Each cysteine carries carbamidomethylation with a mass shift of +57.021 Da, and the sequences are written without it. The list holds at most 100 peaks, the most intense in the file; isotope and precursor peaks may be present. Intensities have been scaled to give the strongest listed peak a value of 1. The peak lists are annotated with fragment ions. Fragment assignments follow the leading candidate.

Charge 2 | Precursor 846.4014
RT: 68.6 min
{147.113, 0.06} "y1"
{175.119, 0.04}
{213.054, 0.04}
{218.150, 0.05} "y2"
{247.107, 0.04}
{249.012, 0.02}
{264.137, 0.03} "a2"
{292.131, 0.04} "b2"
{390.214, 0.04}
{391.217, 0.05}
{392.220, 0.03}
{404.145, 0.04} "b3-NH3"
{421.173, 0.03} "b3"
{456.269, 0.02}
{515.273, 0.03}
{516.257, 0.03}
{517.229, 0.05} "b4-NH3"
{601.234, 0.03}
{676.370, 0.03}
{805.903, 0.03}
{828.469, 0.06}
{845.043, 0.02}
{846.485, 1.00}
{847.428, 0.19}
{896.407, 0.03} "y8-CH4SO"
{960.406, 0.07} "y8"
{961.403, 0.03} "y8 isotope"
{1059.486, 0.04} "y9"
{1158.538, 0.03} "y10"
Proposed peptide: QYELVVHEDM[Oxidation]DVAK
Match confidence: confident
Modified residues: oxidation on M10
Formula: C73H114N18O26S
Theoretical neutral mass: 1690.7872 Da
Error: +0.6 ppm
Intensity explained: 22%
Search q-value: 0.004
Protein's organism: Rattus norvegicus
Neutral mass: 1690.788 Da
Residues the ladder does not order: Q1-Y2, H7-V12

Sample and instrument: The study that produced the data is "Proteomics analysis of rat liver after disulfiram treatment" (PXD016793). The sample material stems from Rattus norvegicus. Recorded for this sample: strain: Sprague-Dawley; material: liver; treatment: disulfiram; dose: 100 mg/kg body weight; medium: standard diet; time: 12 weeks. enzyme=trypsin. Instrument used: Q Exactive. Fragmentation used: HCD.